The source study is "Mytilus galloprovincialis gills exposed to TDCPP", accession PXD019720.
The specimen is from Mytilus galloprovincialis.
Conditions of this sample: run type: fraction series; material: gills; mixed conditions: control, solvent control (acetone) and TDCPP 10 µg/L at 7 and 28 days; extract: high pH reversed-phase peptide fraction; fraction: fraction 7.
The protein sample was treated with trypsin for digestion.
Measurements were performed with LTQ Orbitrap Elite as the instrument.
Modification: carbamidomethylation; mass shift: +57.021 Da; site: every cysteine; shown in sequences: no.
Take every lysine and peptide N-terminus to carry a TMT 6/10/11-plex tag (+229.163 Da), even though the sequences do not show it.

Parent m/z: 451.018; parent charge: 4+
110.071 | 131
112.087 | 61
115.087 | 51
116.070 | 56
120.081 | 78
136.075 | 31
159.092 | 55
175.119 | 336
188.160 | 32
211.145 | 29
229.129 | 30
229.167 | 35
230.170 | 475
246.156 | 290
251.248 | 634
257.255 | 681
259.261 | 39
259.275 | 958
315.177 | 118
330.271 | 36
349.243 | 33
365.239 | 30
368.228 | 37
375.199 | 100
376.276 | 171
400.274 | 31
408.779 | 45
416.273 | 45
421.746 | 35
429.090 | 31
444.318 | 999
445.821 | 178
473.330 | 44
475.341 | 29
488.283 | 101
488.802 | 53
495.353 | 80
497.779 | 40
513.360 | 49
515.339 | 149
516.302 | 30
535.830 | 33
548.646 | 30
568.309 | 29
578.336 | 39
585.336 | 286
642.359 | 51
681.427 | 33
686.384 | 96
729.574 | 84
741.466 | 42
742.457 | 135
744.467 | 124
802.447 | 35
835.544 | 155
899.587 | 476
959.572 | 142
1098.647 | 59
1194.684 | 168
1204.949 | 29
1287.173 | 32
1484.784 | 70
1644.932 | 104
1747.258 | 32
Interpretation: KAWDRTPLEAR
Posterior probability: 0.99
Modifications: only the fixed ones | Formula: C75[13C]8H135N21[15N]2O21 | Calculated monoisotopic mass: 1800.0412 Da | Explained intensity: 24% | Cleavages seen: 7 of 10 | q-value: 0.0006 | Protein match: Multifunctional fusion protein (MGAL_10B087432, A0A8B6HF71) | Location: 120-130 | Neutral mass: 1800.043 Da | Stretches of unproven order: K1-D4
Peak assignments: 175.119 [y1] | 246.156 [y2] | 375.199 [y3] | 488.283 [y4] | 585.336 [y5] | 686.384 [y6] | 421.746 [y7++] | 959.572 [b4] | 229.129 [y2-NH3] | 568.309 [y5-NH3] | 1098.647 [b5-NH3] | 112.087 [R-NH3 immonium] | 159.092 [W immonium] | 230.170 [intact tag]